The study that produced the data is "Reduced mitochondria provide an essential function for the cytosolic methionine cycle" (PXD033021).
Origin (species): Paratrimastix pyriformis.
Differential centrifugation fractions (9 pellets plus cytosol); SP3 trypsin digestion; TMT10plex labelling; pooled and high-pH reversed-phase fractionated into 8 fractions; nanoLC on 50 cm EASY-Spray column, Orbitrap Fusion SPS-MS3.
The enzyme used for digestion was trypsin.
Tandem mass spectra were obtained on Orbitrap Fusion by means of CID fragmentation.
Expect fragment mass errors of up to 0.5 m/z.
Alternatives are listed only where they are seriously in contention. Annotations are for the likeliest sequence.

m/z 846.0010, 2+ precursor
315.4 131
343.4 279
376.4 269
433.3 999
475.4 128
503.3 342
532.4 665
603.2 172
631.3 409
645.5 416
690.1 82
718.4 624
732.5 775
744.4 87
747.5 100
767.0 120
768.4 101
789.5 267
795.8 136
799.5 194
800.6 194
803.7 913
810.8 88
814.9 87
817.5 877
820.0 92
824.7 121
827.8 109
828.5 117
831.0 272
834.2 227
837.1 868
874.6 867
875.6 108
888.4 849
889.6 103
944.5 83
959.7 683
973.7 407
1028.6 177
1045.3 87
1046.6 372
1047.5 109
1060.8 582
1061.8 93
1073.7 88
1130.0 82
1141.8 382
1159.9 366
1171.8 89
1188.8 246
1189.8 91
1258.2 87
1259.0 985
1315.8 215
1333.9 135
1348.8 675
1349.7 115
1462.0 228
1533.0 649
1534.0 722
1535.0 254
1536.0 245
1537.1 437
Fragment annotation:
y1 +K(tmt): 376.4
y2 +G: 433.3
y3 +V: 532.4
y4 +L: 645.5
y5 +S: 732.5
y6 +A: 803.7
y7 +A: 874.6
y8 +V: 973.7
y9 +S: 1060.8
y10 +Q: 1188.8
y11 +C(cam): 1348.8
b1 +(tmt)-L: 343.4
b2 +C(cam): 503.3
b3 +Q: 631.3
b4 +S: 718.4
b5 +V: 817.5
b6 +A: 888.4
b7 +A: 959.7
b8 +S: 1046.6
b11 +LVG: 1315.8
y10-NH3: 1171.8
b5-H2O: 799.5
b8-H2O: 1028.6
a1: 315.4
a2: 475.4
a5: 789.5
precursor-H2O^2+: 837.1
y7 isotope: 875.6
b8 isotope: 1047.5
y9 isotope: 1061.8
y10 isotope: 1189.8
y11 isotope: 1349.7
Top candidate: (tmt)-LC(cam)QSVAASLVGK(tmt) - 0.99
Mods: a TMT 6/10/11-plex tag on the N-terminus, carbamidomethylation on C2 and a TMT 6/10/11-plex tag on K12
Precursor error: +1.3 ppm
Backbone bonds with an ion: 11 of 11
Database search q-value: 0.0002
Protein: Signal recognition particle receptor subunit alpha (PAPYR_1532, A0ABQ8UU29)
Neutral mass: 1689.987 Da
Order not fixed by the main ion series: none